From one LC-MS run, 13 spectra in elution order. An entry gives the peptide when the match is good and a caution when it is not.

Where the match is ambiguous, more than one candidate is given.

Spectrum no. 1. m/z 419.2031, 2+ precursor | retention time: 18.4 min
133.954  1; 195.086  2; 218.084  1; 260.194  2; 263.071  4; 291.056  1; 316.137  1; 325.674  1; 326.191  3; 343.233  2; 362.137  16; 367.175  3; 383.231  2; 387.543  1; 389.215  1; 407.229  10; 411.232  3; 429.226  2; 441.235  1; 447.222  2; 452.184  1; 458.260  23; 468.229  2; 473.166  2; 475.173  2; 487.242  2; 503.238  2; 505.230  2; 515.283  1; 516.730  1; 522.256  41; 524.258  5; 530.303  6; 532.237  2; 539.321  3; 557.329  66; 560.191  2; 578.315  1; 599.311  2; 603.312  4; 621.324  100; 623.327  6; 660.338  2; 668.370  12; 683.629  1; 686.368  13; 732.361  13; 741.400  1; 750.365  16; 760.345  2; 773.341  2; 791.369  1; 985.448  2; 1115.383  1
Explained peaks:
621.324  y5
557.329  y5-CH4SO
522.256  y4
458.260  y4-CH4SO
362.137  VDM(ox) internal
750.365  y6
732.361  y6-H2O
686.368  y6-CH4SO
407.229  y3
603.312  y5-H2O
367.175  y6-NH3++
505.230  y4-NH3
343.233  y3-CH4SO
260.194  y2
Candidate: SEVDM(ox)LK [0.99]
Calculated mass: 836.3950 Da
Matched intensity: 77%
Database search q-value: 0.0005
Precursor neutral mass: 836.392 Da
Order taken from the database: L6-K7

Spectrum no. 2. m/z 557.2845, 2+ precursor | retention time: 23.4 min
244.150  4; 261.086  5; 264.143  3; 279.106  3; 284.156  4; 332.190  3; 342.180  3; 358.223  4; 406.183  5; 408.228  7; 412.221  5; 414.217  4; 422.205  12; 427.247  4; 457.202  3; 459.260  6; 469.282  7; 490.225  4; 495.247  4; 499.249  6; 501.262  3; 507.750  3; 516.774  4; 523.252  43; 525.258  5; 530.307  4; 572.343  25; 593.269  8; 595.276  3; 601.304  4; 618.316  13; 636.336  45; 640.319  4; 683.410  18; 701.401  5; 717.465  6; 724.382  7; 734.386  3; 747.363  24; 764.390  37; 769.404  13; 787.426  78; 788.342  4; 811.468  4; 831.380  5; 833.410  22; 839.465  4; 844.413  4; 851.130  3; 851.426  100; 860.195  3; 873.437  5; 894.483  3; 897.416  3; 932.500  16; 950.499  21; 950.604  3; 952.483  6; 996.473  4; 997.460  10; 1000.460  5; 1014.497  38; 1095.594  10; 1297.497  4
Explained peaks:
851.426  y7
787.426  y7-CH4SO
636.336  y5
523.252  y4
1014.497  y8
764.390  y6
747.363  y6-NH3
833.410  y7-H2O
422.205  y3
997.460  y8-NH3
996.473  y8-H2O
507.750  y8++
Candidate: VYSQLTM(ox)QK [0.99]
Calculated mass: 1112.5536 Da
Matched intensity: 57%
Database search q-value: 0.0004
Taxon: Homo sapiens
Precursor neutral mass: 1112.554 Da
Order taken from the database: M7-K9

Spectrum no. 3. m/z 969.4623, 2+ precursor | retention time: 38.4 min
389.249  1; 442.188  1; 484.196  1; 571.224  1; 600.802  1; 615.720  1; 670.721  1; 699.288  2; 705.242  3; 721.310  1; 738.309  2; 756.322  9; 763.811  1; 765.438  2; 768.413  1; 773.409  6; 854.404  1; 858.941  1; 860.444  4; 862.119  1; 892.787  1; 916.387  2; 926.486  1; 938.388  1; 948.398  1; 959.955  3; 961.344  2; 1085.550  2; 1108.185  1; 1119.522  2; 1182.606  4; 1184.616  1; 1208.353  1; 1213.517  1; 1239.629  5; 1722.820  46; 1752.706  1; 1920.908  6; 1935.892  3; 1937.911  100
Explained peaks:
1937.911  precursor
1722.820  y16
756.322  b7
773.409  y7
1239.629  y12
1182.606  y11
860.444  y8
699.288  b6
738.309  b7-H2O
1085.550  y10
389.249  y3
442.188  b4
Candidate: SQPEEQGPPQSPASETIR [0.90]
Calculated mass: 1936.9126 Da
Matched intensity: 80%
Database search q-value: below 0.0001
Taxon: Homo sapiens
Precursor neutral mass: 1936.910 Da
Order taken from the database: S1-Q2, P3-E4, E5-Q6, P9-Q10, P12-E15, T16-R18

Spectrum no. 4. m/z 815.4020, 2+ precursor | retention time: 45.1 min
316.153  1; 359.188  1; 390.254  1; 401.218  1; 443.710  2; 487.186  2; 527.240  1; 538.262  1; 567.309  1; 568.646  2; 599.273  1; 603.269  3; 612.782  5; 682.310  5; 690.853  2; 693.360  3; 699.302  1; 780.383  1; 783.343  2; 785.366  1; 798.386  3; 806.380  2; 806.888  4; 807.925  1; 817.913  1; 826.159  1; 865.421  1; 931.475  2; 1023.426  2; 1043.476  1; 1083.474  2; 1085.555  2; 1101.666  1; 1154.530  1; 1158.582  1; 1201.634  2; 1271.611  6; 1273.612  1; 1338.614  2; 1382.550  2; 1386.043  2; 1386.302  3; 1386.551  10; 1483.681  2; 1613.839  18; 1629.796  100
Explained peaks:
1629.796  precursor
1271.611  y11
682.310  b7
806.888  precursor-NH3++
1085.555  y9
931.475  y8-NH3
1023.426  b10-H2O
1483.681  b14
401.218  y7-H2O++
1154.530  b11
359.188  b4
527.240  b6-H2O
Candidate: ASSLDAHEETISIEK [0.90]
Calculated mass: 1628.7893 Da
Matched intensity: 60%
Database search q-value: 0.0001
Taxon: Homo sapiens
Precursor neutral mass: 1628.789 Da
Order taken from the database: A1-L4, D5-A6, E8-I11, S12-E14

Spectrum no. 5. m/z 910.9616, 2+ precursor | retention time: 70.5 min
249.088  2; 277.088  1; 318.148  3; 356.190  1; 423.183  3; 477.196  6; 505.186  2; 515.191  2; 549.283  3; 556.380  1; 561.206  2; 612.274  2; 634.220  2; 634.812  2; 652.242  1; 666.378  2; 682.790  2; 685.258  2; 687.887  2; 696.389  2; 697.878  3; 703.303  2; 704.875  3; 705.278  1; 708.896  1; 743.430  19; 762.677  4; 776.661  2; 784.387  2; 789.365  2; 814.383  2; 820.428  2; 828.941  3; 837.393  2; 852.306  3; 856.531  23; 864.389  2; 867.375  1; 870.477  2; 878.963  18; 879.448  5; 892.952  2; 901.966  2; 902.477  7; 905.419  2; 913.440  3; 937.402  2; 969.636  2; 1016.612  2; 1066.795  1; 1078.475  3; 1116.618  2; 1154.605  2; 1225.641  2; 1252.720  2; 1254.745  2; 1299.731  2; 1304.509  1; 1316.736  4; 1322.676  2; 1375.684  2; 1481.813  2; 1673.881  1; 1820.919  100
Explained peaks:
1820.919  precursor
856.531  y7
743.430  y6
878.963  precursor-CH4SO++
1316.736  y11
828.941  y14-NH3++
1078.475  b9
852.306  b7
901.966  precursor-H2O++
249.088  a2
1673.881  y14
277.088  b2
705.278  b6
Candidate: M(ox)EEVEAM(ox)LLPETLKR [0.99]
Calculated mass: 1819.9060 Da
Matched intensity: 61%
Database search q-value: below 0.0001
Taxon: Homo sapiens
Precursor neutral mass: 1819.909 Da
Order taken from the database: E3-V4, E5-A6, P10-R15

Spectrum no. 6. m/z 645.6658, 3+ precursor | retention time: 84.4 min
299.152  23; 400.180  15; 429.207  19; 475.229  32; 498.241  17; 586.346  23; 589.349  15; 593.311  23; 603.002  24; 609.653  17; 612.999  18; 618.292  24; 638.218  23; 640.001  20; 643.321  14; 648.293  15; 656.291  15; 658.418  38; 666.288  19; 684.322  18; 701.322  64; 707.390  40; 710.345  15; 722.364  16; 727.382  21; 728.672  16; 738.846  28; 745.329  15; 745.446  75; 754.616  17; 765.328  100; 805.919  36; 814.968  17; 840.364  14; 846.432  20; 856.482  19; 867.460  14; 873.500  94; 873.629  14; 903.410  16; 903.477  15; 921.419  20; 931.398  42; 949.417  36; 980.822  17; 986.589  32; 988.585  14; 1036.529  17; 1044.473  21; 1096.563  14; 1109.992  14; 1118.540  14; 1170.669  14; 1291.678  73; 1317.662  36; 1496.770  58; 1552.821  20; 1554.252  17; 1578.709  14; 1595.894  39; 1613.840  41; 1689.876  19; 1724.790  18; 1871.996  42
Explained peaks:
765.328  b6
873.500  y8
745.446  y7
931.398  b8-H2O
658.418  y6
949.417  b8
986.589  y9
618.292  b5
1044.473  b9-H2O
921.419  a8
640.001  precursor-NH3+++
856.482  y8-NH3
1170.669  y11
Candidate: M(ox)NKEVM(ox)PSIQSLDALVK [0.90]
Calculated mass: 1933.9853 Da
Matched intensity: 31%
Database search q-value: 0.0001
Taxon: Homo sapiens
Precursor neutral mass: 1933.976 Da
Order taken from the database: M1-V5, P7-S8, L12-K17

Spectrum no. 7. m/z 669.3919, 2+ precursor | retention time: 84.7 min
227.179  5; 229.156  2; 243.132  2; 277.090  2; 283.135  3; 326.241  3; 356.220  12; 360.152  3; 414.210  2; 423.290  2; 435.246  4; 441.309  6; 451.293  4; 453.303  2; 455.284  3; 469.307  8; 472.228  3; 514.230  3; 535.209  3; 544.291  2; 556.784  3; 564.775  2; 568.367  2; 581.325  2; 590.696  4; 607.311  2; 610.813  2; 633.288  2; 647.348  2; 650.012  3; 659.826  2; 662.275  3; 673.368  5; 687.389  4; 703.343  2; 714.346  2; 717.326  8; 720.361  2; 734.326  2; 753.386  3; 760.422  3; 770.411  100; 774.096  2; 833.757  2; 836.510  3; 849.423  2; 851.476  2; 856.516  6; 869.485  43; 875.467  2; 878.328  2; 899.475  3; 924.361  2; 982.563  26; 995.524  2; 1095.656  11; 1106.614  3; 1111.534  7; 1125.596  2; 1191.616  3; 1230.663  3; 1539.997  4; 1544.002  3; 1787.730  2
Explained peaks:
770.411  y7
869.485  y8
982.563  y9
356.220  b3
1095.656  y10
469.307  b4
441.309  a4
673.368  y6
451.293  b4-H2O
435.246  y8++
753.386  y7-NH3
243.132  b2
851.476  y8-H2O
568.367  b5
Candidate: ELLIVPGQVVDR [0.90]
Calculated mass: 1336.7715 Da
Matched intensity: 62%
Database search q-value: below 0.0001
Taxon: Homo sapiens
Precursor neutral mass: 1336.769 Da
Order taken from the database: E1-L2, G7-R12

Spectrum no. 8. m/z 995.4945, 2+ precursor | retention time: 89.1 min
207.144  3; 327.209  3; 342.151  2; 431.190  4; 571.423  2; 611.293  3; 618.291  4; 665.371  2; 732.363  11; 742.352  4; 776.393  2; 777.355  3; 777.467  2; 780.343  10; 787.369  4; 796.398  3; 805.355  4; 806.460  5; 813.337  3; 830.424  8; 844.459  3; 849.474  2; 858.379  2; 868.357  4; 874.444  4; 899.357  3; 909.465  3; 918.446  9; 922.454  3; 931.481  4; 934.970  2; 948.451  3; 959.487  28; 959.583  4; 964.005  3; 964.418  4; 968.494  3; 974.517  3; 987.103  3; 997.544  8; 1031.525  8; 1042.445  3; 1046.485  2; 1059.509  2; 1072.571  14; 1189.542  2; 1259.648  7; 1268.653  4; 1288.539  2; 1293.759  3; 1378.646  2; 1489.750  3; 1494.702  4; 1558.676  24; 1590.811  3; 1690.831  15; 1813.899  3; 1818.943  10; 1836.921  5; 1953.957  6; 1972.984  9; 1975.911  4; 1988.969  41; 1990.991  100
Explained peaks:
959.487  y8
1690.831  y14
1072.571  y9
732.363  y6
918.446  b7
1031.525  b8
805.355  b6
777.355  a6
Candidate: IWTQEM(ox)LLQVNDQSLR [0.90]
Calculated mass: 1988.9990 Da
Matched intensity: 20%
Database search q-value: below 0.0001
Taxon: Homo sapiens
Precursor neutral mass: 1988.974 Da
Order taken from the database: I1-W2, T3-M6, Q9-V10, N11-R16

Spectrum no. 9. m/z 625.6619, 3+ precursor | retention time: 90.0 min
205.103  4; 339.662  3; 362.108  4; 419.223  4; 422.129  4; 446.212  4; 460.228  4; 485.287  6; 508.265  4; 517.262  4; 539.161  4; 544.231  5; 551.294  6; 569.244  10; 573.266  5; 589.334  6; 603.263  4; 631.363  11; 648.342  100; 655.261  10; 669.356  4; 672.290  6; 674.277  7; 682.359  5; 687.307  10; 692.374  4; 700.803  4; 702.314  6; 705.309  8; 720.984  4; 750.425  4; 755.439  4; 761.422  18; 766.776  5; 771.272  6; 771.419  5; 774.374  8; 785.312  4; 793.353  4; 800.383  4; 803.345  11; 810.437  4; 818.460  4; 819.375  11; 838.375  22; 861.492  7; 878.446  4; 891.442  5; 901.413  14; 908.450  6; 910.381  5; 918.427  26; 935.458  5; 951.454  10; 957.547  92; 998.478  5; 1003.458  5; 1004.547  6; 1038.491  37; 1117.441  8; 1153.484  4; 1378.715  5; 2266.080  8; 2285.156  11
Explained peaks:
648.342  y5
957.547  y8
918.427  b8
761.422  y6
901.413  b8-NH3
819.375  b7
687.307  b6-H2O
705.309  b6
551.294  y4
Candidate: FVQNSENVPVLPFTQR [0.90]
Calculated mass: 1873.9686 Da
Matched intensity: 45%
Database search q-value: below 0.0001
Taxon: Homo sapiens
Precursor neutral mass: 1873.964 Da
Order taken from the database: F1-E6, P9-V10, F13-R16

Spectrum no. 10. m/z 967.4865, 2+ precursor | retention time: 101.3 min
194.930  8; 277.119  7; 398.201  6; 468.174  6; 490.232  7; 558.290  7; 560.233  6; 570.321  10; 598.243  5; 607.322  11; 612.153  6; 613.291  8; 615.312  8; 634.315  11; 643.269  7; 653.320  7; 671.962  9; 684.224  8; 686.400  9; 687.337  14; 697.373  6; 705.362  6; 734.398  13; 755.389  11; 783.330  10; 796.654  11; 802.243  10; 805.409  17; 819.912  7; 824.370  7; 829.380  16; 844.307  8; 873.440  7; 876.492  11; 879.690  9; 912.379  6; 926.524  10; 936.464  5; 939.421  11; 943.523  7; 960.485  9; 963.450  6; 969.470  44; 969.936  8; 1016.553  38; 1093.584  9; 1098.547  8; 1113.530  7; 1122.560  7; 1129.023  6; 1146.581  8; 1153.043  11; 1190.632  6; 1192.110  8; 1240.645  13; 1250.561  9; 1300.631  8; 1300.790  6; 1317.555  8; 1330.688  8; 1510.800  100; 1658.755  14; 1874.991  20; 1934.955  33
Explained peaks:
1510.800  y14
687.337  b6-H2O
634.315  b5
686.400  y6
1300.631  y12
615.312  y11++
1317.555  b12-H2O
277.119  b2
705.362  b6
Candidate: EFFPIADGDQQSPIEIK [0.90]
Calculated mass: 1932.9469 Da
Matched intensity: 23%
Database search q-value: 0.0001
Taxon: Homo sapiens
Precursor neutral mass: 1932.958 Da
Order taken from the database: E1-F2, P4-I5, D7-Q11, S12-K17

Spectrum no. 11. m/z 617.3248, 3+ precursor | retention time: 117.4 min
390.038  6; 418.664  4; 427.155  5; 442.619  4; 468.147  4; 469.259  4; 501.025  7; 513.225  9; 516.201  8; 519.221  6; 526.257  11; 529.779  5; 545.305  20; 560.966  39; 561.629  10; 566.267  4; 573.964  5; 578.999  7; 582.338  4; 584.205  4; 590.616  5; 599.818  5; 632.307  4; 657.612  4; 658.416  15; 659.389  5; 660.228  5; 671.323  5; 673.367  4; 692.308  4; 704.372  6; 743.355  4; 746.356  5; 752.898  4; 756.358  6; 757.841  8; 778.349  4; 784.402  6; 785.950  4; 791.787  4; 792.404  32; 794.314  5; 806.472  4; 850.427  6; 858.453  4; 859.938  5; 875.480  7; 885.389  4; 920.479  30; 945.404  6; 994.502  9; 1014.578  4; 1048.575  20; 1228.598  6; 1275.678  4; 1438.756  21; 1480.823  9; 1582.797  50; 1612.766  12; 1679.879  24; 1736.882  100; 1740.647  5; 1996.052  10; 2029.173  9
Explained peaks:
1736.882  y15
1582.797  y13
920.479  y7
1679.879  y14
1438.756  y11
545.305  y4
1048.575  y8
784.402  b8-H2O
519.221  PGSYN internal
671.323  b7-H2O
859.938  y15-H2O++
1275.678  y10
Candidate: LGPGSYNLKDFLEQLR [0.90]
Calculated mass: 1848.9734 Da
Matched intensity: 44%
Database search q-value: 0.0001
Taxon: Homo sapiens
Precursor neutral mass: 1848.953 Da
Order taken from the database: G4-S5, N7-L8, D10-L12, E13-R16

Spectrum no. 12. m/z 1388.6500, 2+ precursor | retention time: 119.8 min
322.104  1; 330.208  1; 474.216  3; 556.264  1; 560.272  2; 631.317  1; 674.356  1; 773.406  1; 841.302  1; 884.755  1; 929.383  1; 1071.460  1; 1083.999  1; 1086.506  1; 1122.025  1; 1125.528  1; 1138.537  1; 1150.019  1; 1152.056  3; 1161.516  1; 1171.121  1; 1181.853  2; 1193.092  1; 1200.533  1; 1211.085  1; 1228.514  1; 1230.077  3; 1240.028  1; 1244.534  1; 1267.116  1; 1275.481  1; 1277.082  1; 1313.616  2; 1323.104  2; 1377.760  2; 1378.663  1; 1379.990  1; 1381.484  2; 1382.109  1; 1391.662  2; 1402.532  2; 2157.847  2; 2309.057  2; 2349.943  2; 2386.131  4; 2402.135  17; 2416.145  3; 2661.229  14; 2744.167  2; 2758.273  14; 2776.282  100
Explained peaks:
2776.282  precursor
2402.135  b22
2661.229  b25
474.216  y5
1152.056  b21++
1230.077  b23++
1086.506  b20-H2O++
631.317  b6-H2O
1228.514  b11
Candidate: TLSSM(ox)IM(ox)EDTSGDYKNALLSLVGSDP [0.60]; else anything else [0.40]
Precursor neutral mass: 2775.285 Da

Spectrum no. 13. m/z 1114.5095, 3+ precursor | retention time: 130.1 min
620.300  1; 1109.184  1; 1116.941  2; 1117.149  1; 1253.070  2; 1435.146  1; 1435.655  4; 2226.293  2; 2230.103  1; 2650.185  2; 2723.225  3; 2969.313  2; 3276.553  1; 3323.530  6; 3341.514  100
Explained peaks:
3341.514  precursor
1435.146  y23++
620.300  b6
Candidate: ATSNVFAM(ox)FDQSQIQEFKEAFNM(ox)IDQNR [0.60]; else anything else [0.40]
Precursor neutral mass: 3340.507 Da

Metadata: Sample from Homo sapiens. Recorded for this sample: material: esophageal biopsy. The proteins underwent trypsin digestion. Note that the instrument was timsTOF Pro 2.